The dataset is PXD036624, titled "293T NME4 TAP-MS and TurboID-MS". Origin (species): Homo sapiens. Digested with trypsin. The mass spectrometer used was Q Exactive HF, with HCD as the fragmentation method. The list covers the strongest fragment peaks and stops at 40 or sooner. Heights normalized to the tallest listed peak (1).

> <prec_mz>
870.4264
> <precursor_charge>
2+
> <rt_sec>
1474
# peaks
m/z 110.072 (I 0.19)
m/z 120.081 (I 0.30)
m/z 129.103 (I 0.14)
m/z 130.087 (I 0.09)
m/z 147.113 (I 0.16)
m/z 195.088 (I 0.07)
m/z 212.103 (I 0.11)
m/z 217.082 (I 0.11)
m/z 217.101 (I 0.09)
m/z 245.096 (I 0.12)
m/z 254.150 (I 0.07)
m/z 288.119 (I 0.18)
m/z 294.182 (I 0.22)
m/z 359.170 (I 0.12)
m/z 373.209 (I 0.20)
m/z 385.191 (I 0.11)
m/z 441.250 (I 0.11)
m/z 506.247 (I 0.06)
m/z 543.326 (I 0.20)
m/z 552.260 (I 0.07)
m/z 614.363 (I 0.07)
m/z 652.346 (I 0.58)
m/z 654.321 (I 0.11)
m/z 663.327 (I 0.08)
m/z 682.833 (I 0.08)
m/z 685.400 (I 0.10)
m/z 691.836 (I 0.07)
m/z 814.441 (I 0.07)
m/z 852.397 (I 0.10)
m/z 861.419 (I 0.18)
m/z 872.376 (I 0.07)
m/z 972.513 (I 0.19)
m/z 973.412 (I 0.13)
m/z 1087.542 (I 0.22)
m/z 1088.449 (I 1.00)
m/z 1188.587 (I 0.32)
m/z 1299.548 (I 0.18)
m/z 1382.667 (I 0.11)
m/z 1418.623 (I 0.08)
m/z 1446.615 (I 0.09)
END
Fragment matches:
543.326	y5
614.363	y6 +A
685.400	y7 +A
814.441	y8 +E
972.513	y10 +SA
1087.542	y11 +D
1188.587	y12 +T
663.327	y13^2+ +H
1382.667	y14 +G
691.836	y14^2+
245.096	b2 +(+26.02)-AM(+15.99)
552.260	b5 +IGH
654.321	y13-H2O^2+
682.833	y14-H2O^2+
294.182	b3-CH4SO
217.101	a2
861.419	prec-H2O^2+
288.119	int(SAE)
110.072	immonium H
Matches: {"(+26.02)-AM(+15.99)IGHTDSAEAAPGTIR": 0.85}
Mods: an acetaldehyde adduct on the N-terminus and oxidation on M2
Calculated monoisotopic mass: 1738.8308 Da
Intensity explained: 41%
Backbone bonds with an ion: 10 of 16
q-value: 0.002
From protein: Nucleoside diphosphate kinase, mitochondrial (NME4, O00746)
Taxon: Homo sapiens
Measured neutral mass: 1738.838 Da